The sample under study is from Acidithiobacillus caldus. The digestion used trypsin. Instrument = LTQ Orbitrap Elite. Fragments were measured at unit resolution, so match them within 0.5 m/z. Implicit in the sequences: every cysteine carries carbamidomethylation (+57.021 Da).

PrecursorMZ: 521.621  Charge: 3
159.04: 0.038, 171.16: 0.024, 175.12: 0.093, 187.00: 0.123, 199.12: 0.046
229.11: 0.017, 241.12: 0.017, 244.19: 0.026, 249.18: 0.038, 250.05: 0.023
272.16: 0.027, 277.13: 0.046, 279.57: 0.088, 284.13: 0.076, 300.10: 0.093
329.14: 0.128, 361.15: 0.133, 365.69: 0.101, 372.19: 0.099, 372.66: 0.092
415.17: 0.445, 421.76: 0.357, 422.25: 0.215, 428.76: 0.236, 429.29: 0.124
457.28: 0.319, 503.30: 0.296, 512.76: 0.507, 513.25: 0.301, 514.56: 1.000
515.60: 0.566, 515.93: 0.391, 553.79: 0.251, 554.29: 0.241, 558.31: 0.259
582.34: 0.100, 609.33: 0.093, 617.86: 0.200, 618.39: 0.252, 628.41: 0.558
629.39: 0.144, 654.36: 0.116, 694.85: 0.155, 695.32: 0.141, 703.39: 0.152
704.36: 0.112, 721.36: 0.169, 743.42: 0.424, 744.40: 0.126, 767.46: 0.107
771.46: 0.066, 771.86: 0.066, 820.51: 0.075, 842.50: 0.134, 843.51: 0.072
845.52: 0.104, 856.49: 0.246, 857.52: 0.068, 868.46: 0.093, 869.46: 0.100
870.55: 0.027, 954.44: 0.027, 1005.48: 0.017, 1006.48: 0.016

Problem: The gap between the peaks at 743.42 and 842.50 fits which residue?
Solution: The gap equals 99.08 and corresponds to valine (V), which has a residue mass of 99.07.

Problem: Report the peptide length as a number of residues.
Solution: The peptide has 14 residues.

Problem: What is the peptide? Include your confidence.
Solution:
* IFRPTQVYTGAGPR - 99%

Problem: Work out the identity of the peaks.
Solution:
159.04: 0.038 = ?, 171.16: 0.024 = ?, 175.12: 0.093 = y1, 187.00: 0.123 = ?, 199.12: 0.046 = ?
229.11: 0.017 = ?, 241.12: 0.017 = ?, 244.19: 0.026 = ?, 249.18: 0.038 = ?, 250.05: 0.023 = ?
272.16: 0.027 = y2, 277.13: 0.046 = ?, 279.57: 0.088 = ?, 284.13: 0.076 = ?, 300.10: 0.093 = ?
329.14: 0.128 = y3, 361.15: 0.133 = y7^2, 365.69: 0.101 = ?, 372.19: 0.099 = b6^2, 372.66: 0.092 = ?
415.17: 0.445 = ?, 421.76: 0.357 = b7^2, 422.25: 0.215 = ?, 428.76: 0.236 = ?, 429.29: 0.124 = ?
457.28: 0.319 = y5, 503.30: 0.296 = b8^2, 512.76: 0.507 = ?, 513.25: 0.301 = ?, 514.56: 1.000 = ?
515.60: 0.566 = ?, 515.93: 0.391 = p-H2O^3, 553.79: 0.251 = b9^2, 554.29: 0.241 = ?, 558.31: 0.259 = y6
582.34: 0.100 = b10^2, 609.33: 0.093 = b11-NH3^2 or b11-H2O^2, 617.86: 0.200 = b11^2, 618.39: 0.252 = ?, 628.41: 0.558 = ?
629.39: 0.144 = ?, 654.36: 0.116 = ?, 694.85: 0.155 = b13^2, 695.32: 0.141 = ?, 703.39: 0.152 = y7-H2O
704.36: 0.112 = ?, 721.36: 0.169 = y7, 743.42: 0.424 = b6, 744.40: 0.126 = b6 13C, 767.46: 0.107 = ?
771.46: 0.066 = ?, 771.86: 0.066 = ?, 820.51: 0.075 = y8, 842.50: 0.134 = b7, 843.51: 0.072 = b7 13C
845.52: 0.104 = ?, 856.49: 0.246 = ?, 857.52: 0.068 = ?, 868.46: 0.093 = ?, 869.46: 0.100 = ?
870.55: 0.027 = ?, 954.44: 0.027 = ?, 1005.48: 0.017 = b8, 1006.48: 0.016 = ?

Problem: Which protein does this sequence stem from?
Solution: Citrate synthase (BAE27_09825, A0A1E7YLU9), residues 364 to 377; it is shared, with other genes numbering 1.